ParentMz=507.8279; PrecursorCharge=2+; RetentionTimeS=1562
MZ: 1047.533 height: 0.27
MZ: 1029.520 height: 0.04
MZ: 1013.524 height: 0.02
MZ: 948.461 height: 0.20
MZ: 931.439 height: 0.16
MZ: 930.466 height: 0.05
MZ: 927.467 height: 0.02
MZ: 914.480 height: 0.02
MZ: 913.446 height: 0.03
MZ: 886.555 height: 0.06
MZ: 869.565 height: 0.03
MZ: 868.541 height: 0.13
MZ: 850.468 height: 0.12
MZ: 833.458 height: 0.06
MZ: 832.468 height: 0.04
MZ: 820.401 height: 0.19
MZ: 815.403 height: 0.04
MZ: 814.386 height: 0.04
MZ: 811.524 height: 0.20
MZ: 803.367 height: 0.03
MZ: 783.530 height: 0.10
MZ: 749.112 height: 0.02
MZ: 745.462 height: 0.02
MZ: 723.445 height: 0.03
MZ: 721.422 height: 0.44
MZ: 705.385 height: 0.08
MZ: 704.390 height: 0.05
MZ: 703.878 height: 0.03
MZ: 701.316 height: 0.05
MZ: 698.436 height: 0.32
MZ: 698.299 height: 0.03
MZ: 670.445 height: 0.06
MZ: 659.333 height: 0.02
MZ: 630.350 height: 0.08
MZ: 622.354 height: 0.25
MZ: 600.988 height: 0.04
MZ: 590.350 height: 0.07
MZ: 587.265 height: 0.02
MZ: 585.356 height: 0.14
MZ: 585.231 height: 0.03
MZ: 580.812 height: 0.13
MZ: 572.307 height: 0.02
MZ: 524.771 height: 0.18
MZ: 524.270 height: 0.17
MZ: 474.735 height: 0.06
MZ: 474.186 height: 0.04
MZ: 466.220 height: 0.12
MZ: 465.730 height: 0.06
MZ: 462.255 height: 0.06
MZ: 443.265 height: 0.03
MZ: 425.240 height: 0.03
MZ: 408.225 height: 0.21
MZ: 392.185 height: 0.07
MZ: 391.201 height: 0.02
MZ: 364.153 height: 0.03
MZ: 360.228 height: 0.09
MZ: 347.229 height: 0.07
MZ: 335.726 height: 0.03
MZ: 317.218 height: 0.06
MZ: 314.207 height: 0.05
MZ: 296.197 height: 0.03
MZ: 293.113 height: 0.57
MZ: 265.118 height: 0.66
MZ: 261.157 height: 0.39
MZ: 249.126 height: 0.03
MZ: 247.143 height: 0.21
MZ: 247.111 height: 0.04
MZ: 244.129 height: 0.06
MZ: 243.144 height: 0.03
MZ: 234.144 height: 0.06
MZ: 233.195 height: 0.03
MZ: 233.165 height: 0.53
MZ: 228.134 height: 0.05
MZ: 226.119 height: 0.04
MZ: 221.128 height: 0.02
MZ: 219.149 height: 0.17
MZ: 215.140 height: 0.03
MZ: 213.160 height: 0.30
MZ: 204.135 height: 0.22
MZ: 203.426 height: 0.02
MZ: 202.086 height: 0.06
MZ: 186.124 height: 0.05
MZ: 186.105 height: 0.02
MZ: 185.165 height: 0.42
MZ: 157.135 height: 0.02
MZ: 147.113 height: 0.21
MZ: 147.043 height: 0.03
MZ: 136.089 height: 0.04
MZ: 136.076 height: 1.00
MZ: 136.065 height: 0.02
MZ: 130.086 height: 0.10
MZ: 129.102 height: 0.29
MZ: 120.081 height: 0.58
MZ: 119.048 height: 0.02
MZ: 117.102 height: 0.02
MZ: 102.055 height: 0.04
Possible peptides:
- IRAMLLLGK - 90%
Modified residues: none | Molecular formula: C46H87N13O10S | Calculated mass: 1013.6420 Da | Explained intensity: 16% | Bond coverage: 5 of 8 | From protein: Tetratricopeptide repeat protein (Amuc_1443, B2UKZ2) | Protein positions: 376-384 | Species: Akkermansia muciniphila | Precursor neutral mass: 1013.641 Da | Residues whose order the peaks leave open: I1-R2, A3-L5
Identified fragments: y1-H2O at 129.10 | y1-NH3 at 130.09 | y1 at 147.11 | y2-H2O at 186.12 | y2 at 204.14 | y3 at 317.22 | b5 at 585.36 | a6 at 670.45 | b6 at 698.44 | y7 at 745.46 | a7 at 783.53 | b7 at 811.52 | b8 at 868.54
Probable second peptide in the scan: YEVLTFNK (2+), giving y2 at 261.16 | b2 at 293.11 | y3 at 408.23 | y5 at 622.35 | y6 at 721.42 | y7 at 850.47

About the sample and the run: The sample was sourced from Akkermansia muciniphila ATCC BAA-835. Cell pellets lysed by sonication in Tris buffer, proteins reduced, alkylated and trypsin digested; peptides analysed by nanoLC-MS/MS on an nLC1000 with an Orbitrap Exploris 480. Experimental condition: strain: MucT (ATCC BAA-835); material: cells; medium: basal medium; treatment: vehicle control; time: 21 h. Digestion: trypsin. Fragment spectra were generated by HCD and measured on Orbitrap Exploris 480.